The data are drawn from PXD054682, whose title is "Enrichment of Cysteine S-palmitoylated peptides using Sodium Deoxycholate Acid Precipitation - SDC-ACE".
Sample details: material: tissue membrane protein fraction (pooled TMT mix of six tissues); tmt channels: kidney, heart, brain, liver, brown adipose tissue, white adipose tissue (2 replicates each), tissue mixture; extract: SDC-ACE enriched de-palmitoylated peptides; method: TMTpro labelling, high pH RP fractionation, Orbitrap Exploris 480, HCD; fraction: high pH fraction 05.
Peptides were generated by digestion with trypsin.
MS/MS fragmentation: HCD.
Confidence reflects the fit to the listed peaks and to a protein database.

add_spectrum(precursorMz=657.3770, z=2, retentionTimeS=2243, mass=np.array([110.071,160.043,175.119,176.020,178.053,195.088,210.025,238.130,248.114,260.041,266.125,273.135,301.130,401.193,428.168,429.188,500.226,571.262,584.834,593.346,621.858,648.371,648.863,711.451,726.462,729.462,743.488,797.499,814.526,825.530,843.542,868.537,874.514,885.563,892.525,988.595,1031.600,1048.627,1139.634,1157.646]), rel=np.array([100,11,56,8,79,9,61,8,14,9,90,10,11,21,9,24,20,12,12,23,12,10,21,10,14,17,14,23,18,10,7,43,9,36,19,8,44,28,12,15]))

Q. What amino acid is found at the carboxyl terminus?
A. Arginine, R.

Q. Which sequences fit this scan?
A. AGHYAASVIIRR - very high

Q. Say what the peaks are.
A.
mz,ion
110.07,imm H
175.12,y1
195.09,int(GH)
238.13,a3
248.11,b3-H2O
266.13,b3
273.14,int(HY-CO)
301.13,int(HY)
401.19,a4
429.19,b4
500.23,b5
571.26,b6
584.83,y10-NH3^2+
593.35,y10^2+
621.86,y11^2+
648.37,precursor-H2O^2+
648.86,precursor-NH3^2+
726.46,y6-NH3
743.49,y6
797.50,y7-NH3
814.53,y7
868.54,y8-NH3
885.56,y8
1031.60,y9-NH3
1048.63,y9
1139.63,b11

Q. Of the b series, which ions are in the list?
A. b3, b4, b5, b6 and b11.

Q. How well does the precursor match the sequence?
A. theoretical_mz=657.3755; error=+2.3 ppm.